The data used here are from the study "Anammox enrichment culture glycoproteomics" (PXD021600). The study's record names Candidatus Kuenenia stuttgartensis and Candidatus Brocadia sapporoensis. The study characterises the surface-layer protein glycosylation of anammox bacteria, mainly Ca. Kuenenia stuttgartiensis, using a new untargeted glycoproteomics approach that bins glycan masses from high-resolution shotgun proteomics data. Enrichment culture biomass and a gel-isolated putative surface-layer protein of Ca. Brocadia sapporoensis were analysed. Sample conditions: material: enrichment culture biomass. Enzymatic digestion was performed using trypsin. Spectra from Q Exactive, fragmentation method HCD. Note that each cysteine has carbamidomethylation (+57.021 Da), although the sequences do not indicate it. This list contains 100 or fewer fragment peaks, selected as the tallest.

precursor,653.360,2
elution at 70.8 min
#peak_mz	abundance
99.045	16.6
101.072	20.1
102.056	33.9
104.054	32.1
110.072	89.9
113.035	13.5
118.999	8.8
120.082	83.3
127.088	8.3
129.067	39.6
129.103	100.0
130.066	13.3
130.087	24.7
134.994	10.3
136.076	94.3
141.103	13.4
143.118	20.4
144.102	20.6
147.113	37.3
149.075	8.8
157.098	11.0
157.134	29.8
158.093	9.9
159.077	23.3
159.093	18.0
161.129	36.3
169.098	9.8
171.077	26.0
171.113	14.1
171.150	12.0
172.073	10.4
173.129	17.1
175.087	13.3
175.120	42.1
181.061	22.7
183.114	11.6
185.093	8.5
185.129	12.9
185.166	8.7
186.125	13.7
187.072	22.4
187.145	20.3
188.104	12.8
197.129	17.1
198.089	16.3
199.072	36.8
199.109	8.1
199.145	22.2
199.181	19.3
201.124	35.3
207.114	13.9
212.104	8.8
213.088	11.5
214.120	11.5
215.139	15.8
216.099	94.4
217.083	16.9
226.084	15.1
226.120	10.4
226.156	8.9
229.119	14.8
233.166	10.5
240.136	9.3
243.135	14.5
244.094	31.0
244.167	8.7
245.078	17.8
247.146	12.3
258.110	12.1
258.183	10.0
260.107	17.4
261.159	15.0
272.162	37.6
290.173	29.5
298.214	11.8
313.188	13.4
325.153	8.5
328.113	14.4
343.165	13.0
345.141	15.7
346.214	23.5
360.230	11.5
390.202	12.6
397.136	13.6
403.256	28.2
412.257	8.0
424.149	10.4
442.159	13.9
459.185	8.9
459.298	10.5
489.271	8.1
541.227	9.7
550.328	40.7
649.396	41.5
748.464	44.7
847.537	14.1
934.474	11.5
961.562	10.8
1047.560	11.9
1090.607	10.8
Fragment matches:
129.103,y1-H2O
216.099,b2
120.082,immonium F
748.464,y6
649.396,y5
550.328,y4
272.162,y2-H2O
147.113,y1
199.072,b2-NH3
102.056,immonium E
290.173,y2
403.256,y3
130.087,y1-NH3
346.214,int(VVF)
198.089,b2-H2O
345.141,b3
328.113,b3-NH3
847.537,y7
442.159,b4-NH3
313.188,int(NVV)
343.165,int(ENV)
188.104,a2
298.214,int(VVV)
360.230,int(VFL)
1090.607,y9
459.298,int(VVFL)
541.227,b5-NH3
459.185,b4
325.153,int(ENV-H2O)
412.257,int(NVVV)
Putative peptide: TNENVVVFLE[+14.0157]K
Certainty: highly likely
Calculated mass: 1304.6976 Da | Bond coverage: 9 of 10 | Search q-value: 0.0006